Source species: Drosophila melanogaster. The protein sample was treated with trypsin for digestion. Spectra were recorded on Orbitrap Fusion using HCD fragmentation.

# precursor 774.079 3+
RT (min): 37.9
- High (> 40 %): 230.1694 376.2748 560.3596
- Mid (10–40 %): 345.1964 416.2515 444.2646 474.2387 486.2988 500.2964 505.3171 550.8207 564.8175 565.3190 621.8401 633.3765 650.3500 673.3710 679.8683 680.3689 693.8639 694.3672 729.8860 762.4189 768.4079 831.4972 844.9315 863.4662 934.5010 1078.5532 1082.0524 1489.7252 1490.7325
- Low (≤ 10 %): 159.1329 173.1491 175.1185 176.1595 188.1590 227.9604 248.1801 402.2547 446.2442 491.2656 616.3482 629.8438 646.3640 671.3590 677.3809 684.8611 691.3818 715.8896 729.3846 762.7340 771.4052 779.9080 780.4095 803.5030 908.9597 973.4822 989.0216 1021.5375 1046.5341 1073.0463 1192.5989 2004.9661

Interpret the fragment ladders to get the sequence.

The neutral mass of the precursor (m/z 774.079, 3+) is 2319.215 Da.

Stepping through the y ions from the C-terminus, beginning from water plus a proton (19.018):
y1 376.2748: +357.2570 = K(+229.16)
y2 505.3171: +129.0423 = E
y3 633.3765: +128.0594 = Q
y4 762.4189: +129.0424 = E
y5 863.4662: +101.0473 = T
y6 934.5010: +71.0348 = A
y7 1021.5375: +87.0365 = S
y8 1078.5532: +57.0157 = G
y9 1192.5989: +114.0457 = N
y 1489.7252: +297.1263 = a gap, left open
Gap between the last y ion and the whole peptide (MH+): 830.50 = a gap, left open

Beginning at a proton (1.007), read the b ions from the N-terminus:
b1 345.1964: +344.1891 = D with the terminal +229.16
b2 474.2387: +129.0423 = E
b3 831.4972: +357.2585 = K(+229.16)

Result: (tmt)-DEK(tmt)[297.1263]NGSATEQEK(tmt), incomplete where a mass is shown.

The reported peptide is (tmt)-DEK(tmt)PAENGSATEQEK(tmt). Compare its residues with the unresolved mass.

PAE weighs 297.132, for the gap of 297.1263.
The whole peptide comes to 2319.216 Da, against 2319.215 measured.

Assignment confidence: near certain, 99%
Annotated peaks:
y1	376.2748
y2	505.3171
y3	633.3765
y4	762.4189
y5	863.4662
y6	934.5010
y7	1021.5375
y8	1078.5532
y9	1192.5989
y12	1489.7252
b1	345.1964
b2	474.2387
b3	831.4972
b3++	416.2515
b5++	500.2964
b6++	564.8175
b7++	621.8401
b8++	650.3500
b9++	693.8639
b10++	729.3846
b11++	779.9080
y3-NH3	616.3482
b9-H2O++	684.8611
a2	446.2442
a3	803.5030
prec-NH3+++	768.4079
whole tag	230.1694
b6++ iso1	565.3190
b9++ iso1	694.3672
b10++ iso1	729.8860
b11++ iso1	780.4095
y12 iso1	1490.7325